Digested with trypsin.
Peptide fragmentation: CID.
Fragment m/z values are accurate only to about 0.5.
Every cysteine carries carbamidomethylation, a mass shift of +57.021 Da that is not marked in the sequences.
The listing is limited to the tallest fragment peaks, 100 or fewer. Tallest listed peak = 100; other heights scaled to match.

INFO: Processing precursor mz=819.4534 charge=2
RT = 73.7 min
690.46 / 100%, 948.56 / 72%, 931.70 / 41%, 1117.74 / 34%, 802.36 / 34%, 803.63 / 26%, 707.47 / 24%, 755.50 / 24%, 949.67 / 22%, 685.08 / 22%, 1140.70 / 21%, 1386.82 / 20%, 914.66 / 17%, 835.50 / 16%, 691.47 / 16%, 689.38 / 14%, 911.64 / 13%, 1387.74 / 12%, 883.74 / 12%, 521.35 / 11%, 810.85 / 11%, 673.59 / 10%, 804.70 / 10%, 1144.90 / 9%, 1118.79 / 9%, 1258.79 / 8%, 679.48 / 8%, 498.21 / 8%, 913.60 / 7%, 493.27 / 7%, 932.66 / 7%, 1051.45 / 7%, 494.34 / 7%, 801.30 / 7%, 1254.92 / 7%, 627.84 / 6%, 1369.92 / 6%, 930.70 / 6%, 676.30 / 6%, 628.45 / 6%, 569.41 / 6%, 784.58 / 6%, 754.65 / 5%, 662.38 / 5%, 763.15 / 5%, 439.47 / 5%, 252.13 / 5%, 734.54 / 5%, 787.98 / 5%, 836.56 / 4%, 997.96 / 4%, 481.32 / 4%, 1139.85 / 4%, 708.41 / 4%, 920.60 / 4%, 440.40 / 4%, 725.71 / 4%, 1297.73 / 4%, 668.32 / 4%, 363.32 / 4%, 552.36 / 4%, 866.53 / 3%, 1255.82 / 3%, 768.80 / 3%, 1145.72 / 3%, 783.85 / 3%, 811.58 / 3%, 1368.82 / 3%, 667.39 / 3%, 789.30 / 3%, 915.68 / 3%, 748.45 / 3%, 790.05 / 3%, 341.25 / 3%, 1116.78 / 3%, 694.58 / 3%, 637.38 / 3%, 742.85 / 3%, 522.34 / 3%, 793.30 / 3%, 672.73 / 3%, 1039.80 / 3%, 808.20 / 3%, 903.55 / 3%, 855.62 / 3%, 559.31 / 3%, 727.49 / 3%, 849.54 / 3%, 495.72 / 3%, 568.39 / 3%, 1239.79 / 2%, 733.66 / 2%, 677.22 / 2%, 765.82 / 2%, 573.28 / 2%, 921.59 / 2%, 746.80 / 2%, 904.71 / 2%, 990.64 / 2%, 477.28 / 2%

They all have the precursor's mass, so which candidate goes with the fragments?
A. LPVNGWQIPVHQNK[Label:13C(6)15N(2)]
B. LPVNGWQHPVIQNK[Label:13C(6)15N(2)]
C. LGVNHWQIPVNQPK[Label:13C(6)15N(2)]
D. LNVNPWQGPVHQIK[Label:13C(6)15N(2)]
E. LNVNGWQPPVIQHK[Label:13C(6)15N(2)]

C fits best. Matched b and y ions per candidate: 6 for A, 7 for B, 22 for C, 3 for D and 4 for E.

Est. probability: 99%
Labelled peaks: y(4) (494.34), y(6) (690.46), y(7) (803.63), y(8) (931.70), y(9) (1117.74), b(5) (521.35), b(6) (707.47), b(7) (835.50), b(8) (948.56), b(11) (1258.79), b(12) (1386.82), y(3)-NH3 (363.32), y(8)-H2O (913.60), y(8)-NH3 (914.66), b(6)-H2O (689.38), a(6) (679.48), a(8) (920.60), y(11)++ or b(12)-H2O++ (685.08), prec-H2O++ (810.85), b(5) isotope (522.34), y(6) isotope (691.47), b(6) isotope (708.41), y(7) isotope (804.70), b(7) isotope (836.56), y(8)-NH3 isotope (915.68), y(8) isotope (932.66), b(8) isotope (949.67), y(9) isotope (1118.79), b(12) isotope (1387.74)